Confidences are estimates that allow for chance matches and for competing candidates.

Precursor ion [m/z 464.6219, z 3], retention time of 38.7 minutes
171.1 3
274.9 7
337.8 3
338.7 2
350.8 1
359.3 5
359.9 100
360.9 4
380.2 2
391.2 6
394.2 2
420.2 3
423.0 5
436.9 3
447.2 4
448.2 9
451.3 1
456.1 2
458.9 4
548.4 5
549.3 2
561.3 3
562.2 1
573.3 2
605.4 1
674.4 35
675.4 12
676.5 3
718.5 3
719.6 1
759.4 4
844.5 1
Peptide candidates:
1) (+304.21)-QLSNPPK(+304.21), probability 60%
2) (+304.21)-GPSGIQPK(+304.21), probability 5%
Neutral mass: 1390.844 Da
Peak labels (top candidate): 274.9 (y2^2), 423.0 (b5^2), 458.9 (precursor-H2O^3), 548.4 (y2), 549.3 (y2 M+1), 759.4 (y4), 844.5 (b5)

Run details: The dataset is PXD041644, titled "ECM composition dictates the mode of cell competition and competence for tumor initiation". Taxon: Mus musculus. Experimental condition: material: dermis. Cleavage enzyme: trypsin. Precursors were fragmented using CID; instrument: Orbitrap Fusion Lumos. Expect fragment mass errors of up to 0.5 m/z.